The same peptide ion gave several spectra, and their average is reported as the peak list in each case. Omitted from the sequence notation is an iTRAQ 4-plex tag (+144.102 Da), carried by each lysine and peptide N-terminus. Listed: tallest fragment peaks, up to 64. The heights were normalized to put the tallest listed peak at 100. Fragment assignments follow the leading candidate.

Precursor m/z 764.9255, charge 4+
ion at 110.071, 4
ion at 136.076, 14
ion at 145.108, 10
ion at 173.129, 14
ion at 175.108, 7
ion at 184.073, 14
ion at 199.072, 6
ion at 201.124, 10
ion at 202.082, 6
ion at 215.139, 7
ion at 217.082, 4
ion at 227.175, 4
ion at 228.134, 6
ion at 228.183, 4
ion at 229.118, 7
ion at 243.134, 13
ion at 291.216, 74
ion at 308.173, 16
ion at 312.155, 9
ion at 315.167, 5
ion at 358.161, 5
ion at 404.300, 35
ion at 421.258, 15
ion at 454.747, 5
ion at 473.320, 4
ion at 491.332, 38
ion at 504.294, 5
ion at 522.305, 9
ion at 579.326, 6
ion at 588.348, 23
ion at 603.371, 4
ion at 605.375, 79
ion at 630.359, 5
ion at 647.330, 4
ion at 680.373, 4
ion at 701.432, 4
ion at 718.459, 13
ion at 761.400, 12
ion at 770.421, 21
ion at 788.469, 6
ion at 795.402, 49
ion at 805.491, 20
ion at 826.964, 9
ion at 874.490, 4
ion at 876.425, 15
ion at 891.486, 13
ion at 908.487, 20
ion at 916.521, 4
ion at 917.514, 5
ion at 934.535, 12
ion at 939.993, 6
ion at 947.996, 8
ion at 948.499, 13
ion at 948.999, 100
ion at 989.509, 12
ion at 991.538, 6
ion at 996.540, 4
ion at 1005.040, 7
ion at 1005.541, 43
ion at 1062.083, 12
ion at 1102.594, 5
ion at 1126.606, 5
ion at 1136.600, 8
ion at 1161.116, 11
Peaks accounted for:
291.22  y1 +K
404.30  y2 +I
491.33  y3 +S
605.38  y4 +N
718.46  y5 +I
805.49  y6 +S
934.54  y7 +E
308.17  b1 +Y
421.26  b2 +I
522.31  b3 +T
579.33  b4 +G
680.37  b5 +T
795.40  b6 +D
908.49  b7 +I
1136.60  b9 +LD
770.42  b11²⁺ +MK
826.96  b12²⁺ +L
891.49  b13²⁺ +E
949.00  b14²⁺ +D
1005.54  b15²⁺ +I
1062.08  b16²⁺ +L
1126.61  b17²⁺ +E
473.32  y3-H2O
588.35  y4-NH3
701.43  y5-NH3
788.47  y6-NH3
916.52  y7-H2O
917.51  y7-NH3
504.29  b3-H2O
939.99  b14-H2O²⁺
996.54  b15-H2O²⁺
1161.12  b18-H2O²⁺
173.13  int. SI-CO
184.07  int. NS-H2O
199.07  int. TD-H2O
201.12  int. SI
202.08  int. NS
215.14  int. IT
217.08  int. TD
227.18  int. IL
228.13  int. IN
229.12  int. DI
243.13  int. LE
315.17  int. SIN
358.16  int. LED
630.36  int. KLED
136.08  immonium Y
145.11  intact tag
Proposed peptides:
- YITGTDILDMKLEDILESINSIK: 0.99
Modifications: only the fixed ones | Molecular formula: C128[13C]9H230N29[15N]3O43S | Share of listed intensity explained: 87% | Bond coverage: 20 of 22

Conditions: The sample was obtained from Plasmodium falciparum. The technique used to fragment the peptides was HCD.